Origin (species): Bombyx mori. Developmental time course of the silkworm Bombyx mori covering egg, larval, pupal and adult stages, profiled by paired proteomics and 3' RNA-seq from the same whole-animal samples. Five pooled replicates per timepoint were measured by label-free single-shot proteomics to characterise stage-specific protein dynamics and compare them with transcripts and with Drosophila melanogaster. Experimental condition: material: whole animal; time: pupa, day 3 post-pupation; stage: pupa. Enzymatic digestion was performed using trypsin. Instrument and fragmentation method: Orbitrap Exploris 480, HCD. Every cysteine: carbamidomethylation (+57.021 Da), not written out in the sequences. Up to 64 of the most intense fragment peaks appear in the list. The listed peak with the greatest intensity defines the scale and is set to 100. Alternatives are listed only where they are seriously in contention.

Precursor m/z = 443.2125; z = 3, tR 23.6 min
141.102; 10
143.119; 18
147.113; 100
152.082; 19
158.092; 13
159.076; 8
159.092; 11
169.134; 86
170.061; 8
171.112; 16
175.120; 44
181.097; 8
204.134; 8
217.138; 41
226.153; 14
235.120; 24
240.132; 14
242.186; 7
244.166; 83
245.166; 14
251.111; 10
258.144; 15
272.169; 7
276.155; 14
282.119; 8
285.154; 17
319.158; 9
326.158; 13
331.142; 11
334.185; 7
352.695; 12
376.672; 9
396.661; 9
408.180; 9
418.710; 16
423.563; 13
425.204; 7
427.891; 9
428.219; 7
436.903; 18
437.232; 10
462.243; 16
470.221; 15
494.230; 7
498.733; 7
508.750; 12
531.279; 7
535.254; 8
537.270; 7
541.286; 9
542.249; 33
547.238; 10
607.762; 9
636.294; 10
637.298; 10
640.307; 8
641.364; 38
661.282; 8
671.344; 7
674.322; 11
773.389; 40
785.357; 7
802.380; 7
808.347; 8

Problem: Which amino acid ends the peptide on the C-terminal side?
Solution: It is lysine (K).

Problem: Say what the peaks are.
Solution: 147.113 = y1 +K; 276.155 = y2 +E; 537.270 = y4 +NF; 674.322 = y5 +H; 802.380 = y6 +Q; 470.221 = y7^2+ +H; 498.733 = y8^2+ +G; 542.249 = y9^2+ +S; 607.762 = y10^2+ +M; 258.144 = y2-H2O; 785.357 = y6-NH3; 636.294 = b6-H2O; 217.138 = a2; 282.119 = SGH internal

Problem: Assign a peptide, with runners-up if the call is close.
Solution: LMSGHQHNFEK
Chance of being right: 99%

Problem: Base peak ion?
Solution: The annotation at m/z 147.113 is y1, which stands for the last residue (K), charge 1+.

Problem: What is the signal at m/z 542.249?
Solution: m/z 542.249 is y9^2+: the last 9 residues (SGHQHNFEK), charge 2+.